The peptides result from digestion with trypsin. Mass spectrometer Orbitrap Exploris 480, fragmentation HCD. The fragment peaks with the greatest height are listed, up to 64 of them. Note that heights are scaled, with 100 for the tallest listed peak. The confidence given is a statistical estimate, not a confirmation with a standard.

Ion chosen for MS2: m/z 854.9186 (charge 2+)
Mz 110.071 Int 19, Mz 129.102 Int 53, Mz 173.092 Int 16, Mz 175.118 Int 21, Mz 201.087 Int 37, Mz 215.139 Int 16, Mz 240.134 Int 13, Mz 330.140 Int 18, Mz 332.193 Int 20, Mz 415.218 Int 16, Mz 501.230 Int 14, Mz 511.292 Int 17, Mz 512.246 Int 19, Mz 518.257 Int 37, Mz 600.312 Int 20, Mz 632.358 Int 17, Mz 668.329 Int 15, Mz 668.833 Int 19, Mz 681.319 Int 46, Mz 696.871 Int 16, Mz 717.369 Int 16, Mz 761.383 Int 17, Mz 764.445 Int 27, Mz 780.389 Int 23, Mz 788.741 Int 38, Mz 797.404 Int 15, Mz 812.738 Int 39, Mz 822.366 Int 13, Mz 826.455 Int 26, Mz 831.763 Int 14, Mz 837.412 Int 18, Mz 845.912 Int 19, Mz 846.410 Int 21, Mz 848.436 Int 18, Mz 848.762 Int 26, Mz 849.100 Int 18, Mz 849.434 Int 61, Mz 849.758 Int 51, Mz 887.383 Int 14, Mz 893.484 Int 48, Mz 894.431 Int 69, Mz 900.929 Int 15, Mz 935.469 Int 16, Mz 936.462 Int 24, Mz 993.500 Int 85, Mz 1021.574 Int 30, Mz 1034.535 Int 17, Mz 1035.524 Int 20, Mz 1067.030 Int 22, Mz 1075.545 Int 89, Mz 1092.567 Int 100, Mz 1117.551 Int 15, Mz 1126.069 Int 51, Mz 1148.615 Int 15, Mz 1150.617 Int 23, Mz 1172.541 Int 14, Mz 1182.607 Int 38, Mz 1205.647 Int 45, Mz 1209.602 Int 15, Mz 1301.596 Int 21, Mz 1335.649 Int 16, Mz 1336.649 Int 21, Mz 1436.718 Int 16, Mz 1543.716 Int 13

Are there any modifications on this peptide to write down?
Yes, record propionamide on C5.

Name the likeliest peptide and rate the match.
SANGC[+71.0371]IVVNVYGEGAGK (0.90)

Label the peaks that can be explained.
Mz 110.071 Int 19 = ?, Mz 129.102 Int 53 = y1-H2O, Mz 173.092 Int 16 = ?, Mz 175.118 Int 21 = ?, Mz 201.087 Int 37 = ?, Mz 215.139 Int 16 = ?, Mz 240.134 Int 13 = ?, Mz 330.140 Int 18 = b4, Mz 332.193 Int 20 = y4, Mz 415.218 Int 16 = ?, Mz 501.230 Int 14 = y6-NH3, Mz 511.292 Int 17 = ?, Mz 512.246 Int 19 = ?, Mz 518.257 Int 37 = y6, Mz 600.312 Int 20 = ?, Mz 632.358 Int 17 = ?, Mz 668.329 Int 15 = ?, Mz 668.833 Int 19 = ?, Mz 681.319 Int 46 = y7, Mz 696.871 Int 16 = ?, Mz 717.369 Int 16 = ?, Mz 761.383 Int 17 = ?, Mz 764.445 Int 27 = ?, Mz 780.389 Int 23 = y8, Mz 788.741 Int 38 = ?, Mz 797.404 Int 15 = b8-H2O, Mz 812.738 Int 39 = ?, Mz 822.366 Int 13 = ?, Mz 826.455 Int 26 = ?, Mz 831.763 Int 14 = ?, Mz 837.412 Int 18 = ?, Mz 845.912 Int 19 = prec-H2O^2, Mz 846.410 Int 21 = prec-NH3^2, Mz 848.436 Int 18 = ?, Mz 848.762 Int 26 = ?, Mz 849.100 Int 18 = ?, Mz 849.434 Int 61 = ?, Mz 849.758 Int 51 = ?, Mz 887.383 Int 14 = ?, Mz 893.484 Int 48 = ?, Mz 894.431 Int 69 = y9, Mz 900.929 Int 15 = ?, Mz 935.469 Int 16 = ?, Mz 936.462 Int 24 = ?, Mz 993.500 Int 85 = y10, Mz 1021.574 Int 30 = ?, Mz 1034.535 Int 17 = ?, Mz 1035.524 Int 20 = ?, Mz 1067.030 Int 22 = ?, Mz 1075.545 Int 89 = y11-NH3, Mz 1092.567 Int 100 = y11, Mz 1117.551 Int 15 = ?, Mz 1126.069 Int 51 = ?, Mz 1148.615 Int 15 = ?, Mz 1150.617 Int 23 = ?, Mz 1172.541 Int 14 = ?, Mz 1182.607 Int 38 = ?, Mz 1205.647 Int 45 = y12, Mz 1209.602 Int 15 = ?, Mz 1301.596 Int 21 = ?, Mz 1335.649 Int 16 = ?, Mz 1336.649 Int 21 = ?, Mz 1436.718 Int 16 = y14, Mz 1543.716 Int 13 = ?